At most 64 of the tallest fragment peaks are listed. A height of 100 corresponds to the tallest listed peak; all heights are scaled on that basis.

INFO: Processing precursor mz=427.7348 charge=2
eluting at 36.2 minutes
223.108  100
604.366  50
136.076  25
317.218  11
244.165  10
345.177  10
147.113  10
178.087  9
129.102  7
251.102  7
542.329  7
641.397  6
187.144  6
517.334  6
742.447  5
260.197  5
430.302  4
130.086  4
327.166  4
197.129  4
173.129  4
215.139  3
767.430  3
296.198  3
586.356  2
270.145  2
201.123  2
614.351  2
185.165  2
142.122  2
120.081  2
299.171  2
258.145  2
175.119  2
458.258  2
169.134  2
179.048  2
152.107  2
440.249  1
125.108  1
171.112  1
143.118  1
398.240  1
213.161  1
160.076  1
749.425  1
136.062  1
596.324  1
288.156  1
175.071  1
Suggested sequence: SYSSLGLK (0.99)
PTMs: none | Calculated mass: 853.4545 Da | Precursor mass error: +0.6 ppm | Share of listed intensity explained: 75% | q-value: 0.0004 | Neutral mass: 853.455 Da | Cleavage: one end was not made by the enzyme
Labelled peaks:
ion	m/z
y1-18	129.10
y1-17	130.09
imm(Y)	136.08
int LG-28	143.12
y1	147.11
int LG	171.11
int SL-28	173.13
int SS	175.07
int SL	201.12
a2	223.11
b2	251.10
int SLG	258.15
y2	260.20
int SSL-18	270.15
int SSL	288.16
y3	317.22
int SSLG	345.18
y4	430.30
y5	517.33
y6-18	586.36
y6	604.37
y7-18	749.43
y7	767.43

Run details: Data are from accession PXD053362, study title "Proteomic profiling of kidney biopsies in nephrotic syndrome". The sample was prepared from Homo sapiens. Kidney biopsies from children and adults with idiopathic nephrotic syndrome, classified as minimal change disease or focal segmental glomerulosclerosis across three age groups, were laser-microdissected into glomeruli and tubulointerstitium and analysed by label-free proteomics. The aim was to find proteomic patterns related to histological pattern and age. Recorded for this sample: material: laser-microdissected kidney biopsy tissue (FFPE); clinical group: idiopathic nephrotic syndrome. Enzymatic digestion was performed using trypsin. Measured on Orbitrap Exploris 480 (HCD).